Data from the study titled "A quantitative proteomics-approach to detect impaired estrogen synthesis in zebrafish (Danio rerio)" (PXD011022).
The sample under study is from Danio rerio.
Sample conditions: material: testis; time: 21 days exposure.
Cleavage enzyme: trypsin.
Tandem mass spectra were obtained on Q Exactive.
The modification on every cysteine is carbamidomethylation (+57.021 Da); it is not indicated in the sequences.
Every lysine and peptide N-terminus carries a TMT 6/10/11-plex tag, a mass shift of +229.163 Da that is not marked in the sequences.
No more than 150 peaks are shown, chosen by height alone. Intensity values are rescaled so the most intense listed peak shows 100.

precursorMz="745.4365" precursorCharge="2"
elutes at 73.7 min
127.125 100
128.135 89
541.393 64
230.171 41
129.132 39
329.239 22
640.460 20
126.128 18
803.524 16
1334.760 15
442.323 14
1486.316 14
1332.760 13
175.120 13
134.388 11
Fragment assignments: 175.12 (y1); 329.24 (b1); 442.32 (b2); 541.39 (b3); 640.46 (b4); 803.52 (b5); 230.17 (intact tag); 126.13 (reporter); 127.13 (reporter); 128.14 (reporter); 129.13 (reporter)
Proposed peptide: VLVVYPWTQR [99%]
PTMs: only the fixed ones
Precursor mass error: -4.8 ppm
Intensity explained: 89%
Backbone bonds with an ion: 6 of 9
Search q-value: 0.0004
Protein: Hemoglobin, beta adult 2 (hbba2, Q6ZM12)
Location: 32-41
Observed mass: 1488.858 Da